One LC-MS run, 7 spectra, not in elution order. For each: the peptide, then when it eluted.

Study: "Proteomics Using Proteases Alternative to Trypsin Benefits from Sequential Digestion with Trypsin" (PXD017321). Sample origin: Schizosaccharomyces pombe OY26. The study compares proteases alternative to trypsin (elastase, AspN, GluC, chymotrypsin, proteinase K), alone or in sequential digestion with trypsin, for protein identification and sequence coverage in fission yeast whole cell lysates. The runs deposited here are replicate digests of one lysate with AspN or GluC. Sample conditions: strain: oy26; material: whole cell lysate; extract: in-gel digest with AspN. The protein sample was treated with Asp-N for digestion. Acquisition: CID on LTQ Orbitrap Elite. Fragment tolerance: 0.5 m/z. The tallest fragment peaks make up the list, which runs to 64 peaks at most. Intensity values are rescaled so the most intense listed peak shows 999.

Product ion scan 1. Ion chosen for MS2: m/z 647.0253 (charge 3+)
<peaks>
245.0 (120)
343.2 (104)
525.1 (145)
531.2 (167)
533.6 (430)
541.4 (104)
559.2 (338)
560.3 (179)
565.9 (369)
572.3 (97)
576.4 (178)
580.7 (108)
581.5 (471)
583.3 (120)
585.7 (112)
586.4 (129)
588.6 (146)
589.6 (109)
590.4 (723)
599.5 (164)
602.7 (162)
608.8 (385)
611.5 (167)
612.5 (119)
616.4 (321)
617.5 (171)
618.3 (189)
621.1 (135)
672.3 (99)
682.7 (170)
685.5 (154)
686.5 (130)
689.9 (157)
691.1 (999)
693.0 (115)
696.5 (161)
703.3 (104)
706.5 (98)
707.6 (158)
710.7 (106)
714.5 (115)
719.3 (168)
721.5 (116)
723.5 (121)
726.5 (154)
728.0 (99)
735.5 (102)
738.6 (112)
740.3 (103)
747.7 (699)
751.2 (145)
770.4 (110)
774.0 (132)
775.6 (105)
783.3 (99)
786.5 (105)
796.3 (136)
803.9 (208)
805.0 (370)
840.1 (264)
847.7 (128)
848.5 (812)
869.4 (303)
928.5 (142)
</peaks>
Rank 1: DESNLIPNKNEVRVKLA 99%
Labelled peaks:
| m/z | ion |
|---|---|
| 586.4 | y5 |
| 685.5 | y6 |
| 928.5 | y8 |
| 691.1 | y12++ |
| 747.7 | y13++ |
| 565.9 | y15+++ |
| 608.8 | y16+++ |
| 245.0 | b2 |
| 559.2 | b5 |
| 672.3 | b6 |
| 869.4 | b15++ |
| 805.0 | b14++ or y14++ |
Retention time: 70.3 min

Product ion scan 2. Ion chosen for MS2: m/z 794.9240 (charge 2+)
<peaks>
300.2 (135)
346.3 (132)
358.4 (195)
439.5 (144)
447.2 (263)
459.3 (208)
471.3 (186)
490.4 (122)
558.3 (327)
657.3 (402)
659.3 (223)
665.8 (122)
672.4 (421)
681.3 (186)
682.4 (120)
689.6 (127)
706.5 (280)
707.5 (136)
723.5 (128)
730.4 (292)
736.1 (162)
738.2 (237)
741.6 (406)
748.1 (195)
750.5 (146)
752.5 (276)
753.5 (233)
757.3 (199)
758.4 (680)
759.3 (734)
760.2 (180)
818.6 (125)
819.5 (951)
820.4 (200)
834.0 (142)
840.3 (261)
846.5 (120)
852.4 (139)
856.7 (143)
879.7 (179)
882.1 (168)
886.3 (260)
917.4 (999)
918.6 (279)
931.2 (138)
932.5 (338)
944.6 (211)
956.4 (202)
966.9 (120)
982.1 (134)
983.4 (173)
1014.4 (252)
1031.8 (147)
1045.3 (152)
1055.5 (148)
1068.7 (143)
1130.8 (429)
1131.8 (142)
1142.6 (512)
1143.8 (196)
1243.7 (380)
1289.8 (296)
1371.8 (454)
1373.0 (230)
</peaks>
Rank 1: DAIM[Oxidation]PLLFNVLQQA 99%
Labelled peaks:
| m/z | ion |
|---|---|
| 346.3 | y3 |
| 459.3 | y4 |
| 558.3 | y5 |
| 672.4 | y6 |
| 819.5 | y7 |
| 932.5 | y8 |
| 1142.6 | y10 |
| 1289.8 | y11 |
| 300.2 | b3 |
| 447.2 | b4 |
| 657.3 | b6 |
| 917.4 | b8 |
| 1130.8 | b10 |
| 1243.7 | b11 |
| 1371.8 | b12 |
| 752.5 | b7-H2O |
| 820.4 | y7 isotope |
| 918.6 | b8 isotope |
| 1131.8 | b10 isotope |
| 1143.8 | y10 isotope |
Retention time: 133.7 min

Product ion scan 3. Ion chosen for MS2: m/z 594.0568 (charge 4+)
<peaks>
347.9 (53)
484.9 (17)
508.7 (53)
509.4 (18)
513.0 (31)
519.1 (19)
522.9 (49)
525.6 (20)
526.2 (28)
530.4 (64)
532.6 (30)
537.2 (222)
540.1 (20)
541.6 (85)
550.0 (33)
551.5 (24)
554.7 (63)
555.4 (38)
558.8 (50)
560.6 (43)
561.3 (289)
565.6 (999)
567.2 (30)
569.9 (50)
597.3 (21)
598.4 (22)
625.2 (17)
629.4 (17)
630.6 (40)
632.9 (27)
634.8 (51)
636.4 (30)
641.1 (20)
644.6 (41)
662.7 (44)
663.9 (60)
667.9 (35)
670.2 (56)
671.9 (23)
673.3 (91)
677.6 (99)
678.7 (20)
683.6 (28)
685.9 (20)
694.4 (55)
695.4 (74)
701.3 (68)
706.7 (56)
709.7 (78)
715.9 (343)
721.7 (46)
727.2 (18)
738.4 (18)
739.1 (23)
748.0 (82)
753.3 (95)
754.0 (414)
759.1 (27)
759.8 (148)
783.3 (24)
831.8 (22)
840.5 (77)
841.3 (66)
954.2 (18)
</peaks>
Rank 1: DLKQFRQVGSKTPGHPETHNP 99%
Labelled peaks:
| m/z | ion |
|---|---|
| 597.3 | y5 |
| 694.4 | y6 |
| 673.3 | y18+++ |
| 715.9 | y19+++ |
| 537.2 | b9++ |
Retention time: 44.4 min

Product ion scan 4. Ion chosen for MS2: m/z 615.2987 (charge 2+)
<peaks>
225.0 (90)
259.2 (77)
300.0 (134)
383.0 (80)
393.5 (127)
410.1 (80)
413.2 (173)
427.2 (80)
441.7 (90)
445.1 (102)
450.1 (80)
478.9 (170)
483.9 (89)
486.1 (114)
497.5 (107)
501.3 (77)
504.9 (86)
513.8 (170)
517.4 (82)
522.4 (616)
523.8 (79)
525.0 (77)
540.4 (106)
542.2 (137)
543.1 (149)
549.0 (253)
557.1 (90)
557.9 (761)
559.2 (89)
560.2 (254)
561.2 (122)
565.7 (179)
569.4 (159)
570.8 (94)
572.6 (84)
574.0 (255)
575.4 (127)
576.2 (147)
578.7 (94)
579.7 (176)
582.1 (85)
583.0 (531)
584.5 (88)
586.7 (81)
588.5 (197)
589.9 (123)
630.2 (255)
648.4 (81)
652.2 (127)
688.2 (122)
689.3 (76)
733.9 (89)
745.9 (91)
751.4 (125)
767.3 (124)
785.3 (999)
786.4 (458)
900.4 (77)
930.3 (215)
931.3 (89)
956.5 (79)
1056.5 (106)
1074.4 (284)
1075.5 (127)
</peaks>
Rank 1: DASGNPKFIGSH 99%
Labelled peaks:
| m/z | ion |
|---|---|
| 300.0 | y3 |
| 413.2 | y4 |
| 560.2 | y5 |
| 688.2 | y6 |
| 785.3 | y7 |
| 450.1 | y8++ |
| 956.5 | y9 |
| 522.4 | y10++ |
| 557.9 | y11++ |
| 445.1 | b5 |
| 542.2 | b6 |
| 930.3 | b9 |
| 1074.4 | b11 |
| 225.0 | y2-H2O |
| 767.3 | y7-H2O |
| 427.2 | b5-H2O |
| 652.2 | b7-H2O |
| 1056.5 | b11-H2O |
| 561.2 | y5 isotope |
| 786.4 | y7 isotope |
| 931.3 | b9 isotope |
| 1075.5 | b11 isotope |
Retention time: 46.5 min

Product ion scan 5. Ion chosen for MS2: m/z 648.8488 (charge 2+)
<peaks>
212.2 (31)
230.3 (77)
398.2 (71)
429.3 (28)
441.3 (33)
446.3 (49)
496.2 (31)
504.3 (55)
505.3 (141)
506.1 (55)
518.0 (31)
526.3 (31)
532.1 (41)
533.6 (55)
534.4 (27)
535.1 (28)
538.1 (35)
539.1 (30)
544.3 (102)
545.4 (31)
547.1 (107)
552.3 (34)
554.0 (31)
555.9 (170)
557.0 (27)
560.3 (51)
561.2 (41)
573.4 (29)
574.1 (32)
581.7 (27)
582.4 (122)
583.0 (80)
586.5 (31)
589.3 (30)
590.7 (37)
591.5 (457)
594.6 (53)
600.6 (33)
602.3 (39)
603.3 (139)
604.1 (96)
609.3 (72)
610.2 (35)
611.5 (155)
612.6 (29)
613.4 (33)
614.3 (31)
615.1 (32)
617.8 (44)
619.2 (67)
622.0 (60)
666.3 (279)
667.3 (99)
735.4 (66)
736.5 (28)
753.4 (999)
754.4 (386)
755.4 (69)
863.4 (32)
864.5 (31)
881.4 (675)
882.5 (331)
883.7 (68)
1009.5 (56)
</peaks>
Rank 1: DATKKSGYRLTG 99%
Labelled peaks:
| m/z | ion |
|---|---|
| 446.3 | y4 |
| 609.3 | y5 |
| 666.3 | y6 |
| 753.4 | y7 |
| 881.4 | y8 |
| 1009.5 | y9 |
| 505.3 | y9++ |
| 555.9 | y10++ |
| 591.5 | y11++ |
| 544.3 | b5 |
| 611.5 | b11++ |
| 429.3 | y4-NH3 |
| 735.4 | y7-H2O |
| 863.4 | y8-H2O |
| 547.1 | y10-H2O++ |
| 582.4 | y11-H2O++ |
| 398.2 | b4-H2O |
| 526.3 | b5-H2O |
| 603.3 | a6 or b11-NH3++ |
| 545.4 | b5 isotope |
| 610.2 | y5 isotope |
| 667.3 | y6 isotope |
| 736.5 | y7-H2O isotope |
| 754.4 | y7 isotope |
| 882.5 | y8 isotope |
Retention time: 34.1 min

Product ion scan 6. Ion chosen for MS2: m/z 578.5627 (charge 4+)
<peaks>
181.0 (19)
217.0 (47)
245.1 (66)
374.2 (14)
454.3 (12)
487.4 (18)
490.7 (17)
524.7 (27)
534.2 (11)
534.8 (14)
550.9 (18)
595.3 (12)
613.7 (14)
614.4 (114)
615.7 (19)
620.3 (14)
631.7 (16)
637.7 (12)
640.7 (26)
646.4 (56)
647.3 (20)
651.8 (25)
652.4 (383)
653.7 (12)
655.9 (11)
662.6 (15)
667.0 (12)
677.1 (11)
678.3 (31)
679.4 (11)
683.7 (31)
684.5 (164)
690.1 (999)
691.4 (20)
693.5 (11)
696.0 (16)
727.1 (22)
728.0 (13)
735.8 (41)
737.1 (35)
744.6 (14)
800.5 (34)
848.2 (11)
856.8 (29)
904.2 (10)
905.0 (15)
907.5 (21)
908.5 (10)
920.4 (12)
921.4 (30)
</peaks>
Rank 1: DELNGAIEHAKILYEQILNK 99%
Labelled peaks:
| m/z | ion |
|---|---|
| 907.5 | y7 |
| 735.8 | y12++ |
| 856.8 | y14++ |
| 614.4 | y16+++ |
| 652.4 | y17+++ |
| 690.1 | y18+++ |
| 245.1 | b2 |
| 684.5 | b18+++ |
| 217.0 | a2 |
| 908.5 | y7 isotope |
Retention time: 110.7 min

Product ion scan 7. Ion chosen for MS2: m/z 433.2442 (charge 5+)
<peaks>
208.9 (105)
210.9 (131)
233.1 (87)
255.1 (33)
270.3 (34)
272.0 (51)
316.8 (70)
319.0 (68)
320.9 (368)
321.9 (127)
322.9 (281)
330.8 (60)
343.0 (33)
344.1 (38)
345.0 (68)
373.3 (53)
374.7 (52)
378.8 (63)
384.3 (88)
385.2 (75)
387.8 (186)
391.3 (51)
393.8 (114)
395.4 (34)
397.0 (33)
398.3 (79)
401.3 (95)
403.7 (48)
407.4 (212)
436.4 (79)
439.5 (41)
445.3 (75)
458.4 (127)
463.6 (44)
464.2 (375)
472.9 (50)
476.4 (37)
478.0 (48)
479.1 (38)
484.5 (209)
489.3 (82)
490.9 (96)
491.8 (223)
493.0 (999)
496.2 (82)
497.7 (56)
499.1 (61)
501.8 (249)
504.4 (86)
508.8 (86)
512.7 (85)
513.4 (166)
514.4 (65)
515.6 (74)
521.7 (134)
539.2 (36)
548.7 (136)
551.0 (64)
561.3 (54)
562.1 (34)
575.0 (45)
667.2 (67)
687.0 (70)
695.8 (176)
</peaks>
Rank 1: DRLKFLGPNHPRVNRETL 99%
Labelled peaks:
| m/z | ion |
|---|---|
| 233.1 | y2 |
| 493.0 | y8++ |
| 695.8 | y12++ |
| 501.8 | y13+++ |
| 272.0 | b2 |
| 513.4 | b4 |
| 521.7 | b9++ |
| 393.8 | b10+++ |
| 464.2 | b8++ or y12+++ |
| 514.4 | b4 isotope |
Retention time: 54.5 min